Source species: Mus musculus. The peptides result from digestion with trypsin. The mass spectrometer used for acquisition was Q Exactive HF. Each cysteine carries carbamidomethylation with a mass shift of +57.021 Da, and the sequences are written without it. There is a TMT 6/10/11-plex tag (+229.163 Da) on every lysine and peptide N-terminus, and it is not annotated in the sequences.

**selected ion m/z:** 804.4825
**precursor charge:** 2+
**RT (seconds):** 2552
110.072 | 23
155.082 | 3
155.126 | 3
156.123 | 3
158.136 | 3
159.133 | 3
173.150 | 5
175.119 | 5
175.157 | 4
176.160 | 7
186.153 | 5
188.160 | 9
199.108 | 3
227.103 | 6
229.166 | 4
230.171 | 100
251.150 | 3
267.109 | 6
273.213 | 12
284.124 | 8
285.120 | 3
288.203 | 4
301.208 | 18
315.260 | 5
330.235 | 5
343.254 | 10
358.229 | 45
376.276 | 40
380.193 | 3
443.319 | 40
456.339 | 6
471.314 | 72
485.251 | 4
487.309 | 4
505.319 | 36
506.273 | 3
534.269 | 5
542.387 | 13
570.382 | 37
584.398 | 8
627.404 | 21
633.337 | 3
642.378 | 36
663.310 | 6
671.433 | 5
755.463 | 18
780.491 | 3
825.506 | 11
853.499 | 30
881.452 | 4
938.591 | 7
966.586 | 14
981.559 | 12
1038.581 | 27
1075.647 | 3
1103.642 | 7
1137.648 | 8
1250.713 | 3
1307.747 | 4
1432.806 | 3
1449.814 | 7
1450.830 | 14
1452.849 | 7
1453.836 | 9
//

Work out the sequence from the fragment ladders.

From precursor m/z 804.4825 and charge 2+, the neutral mass comes to 1606.950 Da.

Reading from the C-terminal end, the y series starts at water plus a proton (19.018):
y1 376.276: +357.258 = K(+229.16)
y2 505.319: +129.043 = E
y3 642.378: +137.059 = H
y4 755.463: +113.085 = L/I
y6 981.559: +226.096 = maybe E + P; order not shown
y7 1038.581: +57.022 = G
y8 1137.648: +99.067 = V
y10 1307.747: +170.099 = maybe A + V, or G + L/I; order not shown
Beyond the last y ion, up to the whole peptide (MH+): 300.21 = A with the terminal +229.16

Reading the b ions from the N-terminus, with a proton (1.007) as the start:
b1 301.208: +300.201 = A with the terminal +229.16
b2 358.229: +57.021 = G
b3 471.314: +113.085 = L/I
b4 570.382: +99.068 = V
b5 627.404: +57.022 = G
b7 853.499: +226.095 = maybe E + P; order not shown
b8 966.586: +113.087 = L/I
b9 1103.642: +137.056 = H
Step from the final b ion to the whole peptide (MH+ - H2O): 486.31 = maybe E + K(+229.16); order not shown

These singly charged ions give only part of the sequence: AGLVG{226.095}LHEK. L is written for L/I.

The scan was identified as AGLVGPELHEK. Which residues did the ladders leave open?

PE accounts for the 226.095 gap (calc. 226.095).
Peptide mass: 1606.945 Da (calculated).

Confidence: confident, 99%
Labelled peaks:
ion	m/z
immonium H	110.072
internal GP	155.082
internal PE-CO	199.108
internal PE	227.103
intact tag	230.171
internal LH	251.150
internal HE	267.109
a1	273.213
internal GPE	284.124
b1	301.208
a2	330.235
b2	358.229
y1	376.276
internal ELH	380.193
a3	443.319
b3	471.314
y2-H2O	487.309
y2	505.319
a4	542.387
b4	570.382
b5	627.404
y3	642.378
y4	755.463
a7	825.506
b7	853.499
a8	938.591
b8	966.586
y6	981.559
y7	1038.581
a9	1075.647
b9	1103.642
y8	1137.648
y10	1307.747